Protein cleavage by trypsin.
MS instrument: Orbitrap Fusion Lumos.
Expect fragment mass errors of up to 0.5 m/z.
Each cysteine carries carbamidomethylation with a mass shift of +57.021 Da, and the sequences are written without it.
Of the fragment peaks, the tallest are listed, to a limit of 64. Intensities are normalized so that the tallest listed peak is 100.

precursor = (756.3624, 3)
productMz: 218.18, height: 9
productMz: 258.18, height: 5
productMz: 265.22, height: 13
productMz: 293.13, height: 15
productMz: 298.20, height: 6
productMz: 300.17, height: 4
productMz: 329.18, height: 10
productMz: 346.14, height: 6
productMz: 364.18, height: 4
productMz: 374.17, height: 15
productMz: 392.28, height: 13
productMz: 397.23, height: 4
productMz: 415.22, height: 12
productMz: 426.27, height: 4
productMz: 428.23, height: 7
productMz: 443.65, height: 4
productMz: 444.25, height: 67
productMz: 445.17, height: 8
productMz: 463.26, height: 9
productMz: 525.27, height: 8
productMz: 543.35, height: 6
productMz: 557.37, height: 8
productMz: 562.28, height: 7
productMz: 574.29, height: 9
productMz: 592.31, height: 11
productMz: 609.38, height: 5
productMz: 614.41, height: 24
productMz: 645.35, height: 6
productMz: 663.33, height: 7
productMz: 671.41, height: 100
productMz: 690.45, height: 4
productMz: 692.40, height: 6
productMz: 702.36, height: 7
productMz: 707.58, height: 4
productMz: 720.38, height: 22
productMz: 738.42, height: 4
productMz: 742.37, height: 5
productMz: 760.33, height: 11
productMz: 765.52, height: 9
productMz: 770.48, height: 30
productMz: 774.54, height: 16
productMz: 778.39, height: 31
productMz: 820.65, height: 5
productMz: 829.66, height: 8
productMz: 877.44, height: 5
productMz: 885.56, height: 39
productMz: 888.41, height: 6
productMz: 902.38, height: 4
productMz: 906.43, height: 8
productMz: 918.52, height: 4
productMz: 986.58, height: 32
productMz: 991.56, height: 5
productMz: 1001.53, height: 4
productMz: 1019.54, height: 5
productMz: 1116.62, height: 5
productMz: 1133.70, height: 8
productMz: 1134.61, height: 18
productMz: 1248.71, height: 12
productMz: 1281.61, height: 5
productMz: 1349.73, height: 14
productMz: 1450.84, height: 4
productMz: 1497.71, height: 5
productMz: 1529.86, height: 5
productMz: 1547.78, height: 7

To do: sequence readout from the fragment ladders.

The precursor at m/z 756.3624 with charge 3+ has a neutral mass of 2266.065 Da.

y ladder as read from the C-terminus, with water plus a proton (19.018) as the base:
y2 218.18: +199.16 = a mass that would fit A + K/Q
y4 444.25: +226.07 = a mass that would fit E + P, or L/I + L/I
y5 557.37: +113.12 = L/I
y6 614.41: +57.04 = G
y7 671.41: +57.00 = G
y8 770.48: +99.07 = V
y9 885.56: +115.08 = D
y10 986.58: +101.02 = T
y11 1133.70: +147.12 = F
y12 1248.71: +115.01 = D
y13 1349.73: +101.02 = T
y14 1450.84: +101.11 = T
y15 1547.78: +96.94 = P
Remainder from the last y ion to MH+: 719.29 = a stretch that the mass alone does not identify

b series, N-terminal end first, starting from the mass of a proton (1.007):
b2 293.13: +292.12 = a mass that would fit E + Y
b3 392.28: +99.15 = V
b4 463.26: +70.98 = A
b5 592.31: +129.05 = E
b6 720.38: +128.07 = K/Q
b8 918.52: +198.14 = a mass that would fit P + T, or V + V
b9 1019.54: +101.02 = T
b10 1134.61: +115.07 = D
b11 1281.61: +147.00 = F
b13 1497.71: +216.10 = a mass that would fit D + T, or E + S

From these steps alone: {292.12}VAE(K/Q)PTTDFTDVGGL{226.07}{199.16}. L stands for leucine or isoleucine, which have the same mass.

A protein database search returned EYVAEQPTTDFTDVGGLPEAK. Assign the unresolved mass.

- EY: calculated 292.106, observed 292.12
- PE: calculated 226.095, observed 226.07
- AK: calculated 199.132, observed 199.16
Total: 2266.064 Da calculated, 2266.065 Da from the precursor.

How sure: secure
Fragment matches: 671.41 [y7], 444.25 [y4], 885.56 [y9], 986.58 [y10], 770.48 [y8], 614.41 [y6], 720.38 [b6], 1134.61 [b10], 774.54 [y15(2+)], 293.13 [b2], 374.17 [b3-H2O], 1349.73 [y13], 265.22 [a2], 392.28 [b3], 1248.71 [y12], 592.31 [b5], 329.18 [y3-H2O], 765.52 [y15-H2O(2+)], 218.18 [y2], 574.29 [b5-H2O], 463.26 [b4], 445.17 [y4 iso1], 829.66 [y16-H2O(2+)], 557.37 [y5], 1133.70 [y11], 702.36 [b6-H2O], 1547.78 [y15], 1497.71 [b13], 991.56 [a9], 1529.86 [y15-H2O], 1281.61 [b11], 1019.54 [b9], 426.27 [y4-H2O], 1450.84 [y14], 918.52 [b8], 1001.53 [b9-H2O], 364.18 [a3]